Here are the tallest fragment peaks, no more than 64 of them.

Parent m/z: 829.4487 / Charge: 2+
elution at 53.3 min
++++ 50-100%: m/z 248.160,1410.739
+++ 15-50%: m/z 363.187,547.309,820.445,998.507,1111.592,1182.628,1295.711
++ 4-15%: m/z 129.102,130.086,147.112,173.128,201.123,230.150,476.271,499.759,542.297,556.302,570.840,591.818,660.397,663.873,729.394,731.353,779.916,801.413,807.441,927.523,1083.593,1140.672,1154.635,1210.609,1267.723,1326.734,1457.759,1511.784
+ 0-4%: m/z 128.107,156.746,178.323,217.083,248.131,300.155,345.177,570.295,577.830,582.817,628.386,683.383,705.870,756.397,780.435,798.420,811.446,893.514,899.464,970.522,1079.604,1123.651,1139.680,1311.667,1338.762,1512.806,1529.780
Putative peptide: VTMGEGRPVAIALDTK, probability 99%
Modified residues: none
Molecular formula: C71H124N20O23S
Calculated monoisotopic mass: 1656.8869 Da
Intensity explained: 85%
Cleavages seen: 11 of 15
Peptide ends: one end was not made by the enzyme
Matched peaks: y1-18 at 129.10, y1-17 at 130.09, y1 at 147.11, a2 at 173.13, b2 at 201.12, int(DT) at 217.08, y2-18 at 230.15, y2 at 248.16, int(ALD) at 300.16, y3-18 at 345.18, y3 at 363.19, y4 at 476.27, b10^2 at 499.76, y5 at 547.31, b11^2 at 556.30, y11^2 at 570.84, b12-18^2 at 582.82, b12^2 at 591.82, y6 at 660.40, y13^2 at 663.87, b14^2 at 705.87, y14^2 at 729.39, b7 at 731.35, b15^2 at 756.40, y15^2 at 779.92, parent-18^2 at 820.45, b10 at 998.51, a11 at 1083.59, b11 at 1111.59, y11-17 at 1123.65, y11 at 1140.67, a12 at 1154.64, b12 at 1182.63, a13 at 1267.72, b13 at 1295.71, y13 at 1326.73, b14 at 1410.74, b15 at 1511.78

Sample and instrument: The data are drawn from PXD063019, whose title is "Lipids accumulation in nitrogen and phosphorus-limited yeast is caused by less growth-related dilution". Organisms in this study: Yarrowia lipolytica and Rhodotorula toruloides. Sample conditions: strain: IFO0880; material: cells; method: label-free data-dependent acquisition, Orbitrap Fusion Lumos. The peptides come from proteins digested with trypsin. The fragments were produced by HCD.